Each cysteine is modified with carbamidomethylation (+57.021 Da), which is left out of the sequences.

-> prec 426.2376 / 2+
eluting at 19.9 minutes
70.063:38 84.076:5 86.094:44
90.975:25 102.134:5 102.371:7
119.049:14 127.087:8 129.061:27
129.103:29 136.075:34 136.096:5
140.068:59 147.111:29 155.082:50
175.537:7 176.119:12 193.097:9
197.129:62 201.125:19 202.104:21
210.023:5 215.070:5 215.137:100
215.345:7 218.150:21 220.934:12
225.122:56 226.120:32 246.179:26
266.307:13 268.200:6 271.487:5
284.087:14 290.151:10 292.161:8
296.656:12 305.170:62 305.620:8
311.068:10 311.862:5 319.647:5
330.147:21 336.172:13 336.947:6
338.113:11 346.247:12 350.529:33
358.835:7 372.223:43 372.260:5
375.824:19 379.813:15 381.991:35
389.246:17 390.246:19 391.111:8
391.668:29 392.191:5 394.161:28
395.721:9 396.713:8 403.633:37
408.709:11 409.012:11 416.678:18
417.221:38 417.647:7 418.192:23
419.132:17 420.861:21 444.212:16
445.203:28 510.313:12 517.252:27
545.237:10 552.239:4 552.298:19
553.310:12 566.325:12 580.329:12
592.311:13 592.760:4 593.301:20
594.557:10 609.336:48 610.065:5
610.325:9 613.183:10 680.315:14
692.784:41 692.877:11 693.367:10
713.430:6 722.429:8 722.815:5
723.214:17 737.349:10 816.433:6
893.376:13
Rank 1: ELGYK[Carbamyl]AK (90%)
PTMs: carbamylation on K5; Formula: C38H62N10O12; Monoisotopic mass: 850.4549 Da; Error: +6.8 ppm; From protein: Large ribosomal subunit protein eL15 (rpl15A, I3R1Z8); Protein's organism: Haloferax mediterranei; Measured neutral mass: 850.461 Da; Order not fixed by the main ion series: G3-Y4
Peak labels:
86.09: imm. L/I
129.10: y1-H2O
136.08: imm. Y
147.11: y1
201.13: y2-NH3
215.14: a2
218.15: y2
225.12: b2-H2O
296.66: y5-NH3²⁺
305.17: y5²⁺
372.22: y3-NH3
389.25: y3
392.19: GYK[Carbamyl] internal
445.20: b4-H2O
592.31: y5-NH3
609.34: y5
722.43: y6

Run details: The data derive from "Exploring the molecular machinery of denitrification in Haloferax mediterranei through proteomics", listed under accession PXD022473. The sample material stems from Haloferax mediterranei ATCC 33500. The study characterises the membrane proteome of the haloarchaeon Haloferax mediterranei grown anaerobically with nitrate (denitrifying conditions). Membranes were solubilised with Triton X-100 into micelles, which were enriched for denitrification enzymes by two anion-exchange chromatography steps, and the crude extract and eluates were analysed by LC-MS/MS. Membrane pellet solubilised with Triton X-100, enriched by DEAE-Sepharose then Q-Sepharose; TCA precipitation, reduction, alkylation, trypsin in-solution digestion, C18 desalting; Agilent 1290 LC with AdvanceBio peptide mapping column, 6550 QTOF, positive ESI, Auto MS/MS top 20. Sample conditions: strain: R-4 (ATCC 33500); material: membrane fraction (detergent micelles); genotype: wild type; treatment: anaerobic with 50 mM nitrate (denitrifying); time: 6 days anaerobic incubation; medium: 20% salt water with 0.5% yeast extract; extract: Triton X-100 solubilised membrane proteins; method: reversed-phase peptide LC, positive ESI QTOF, Auto MS/MS. Enzyme used for proteolysis: trypsin. Frag. method: CID.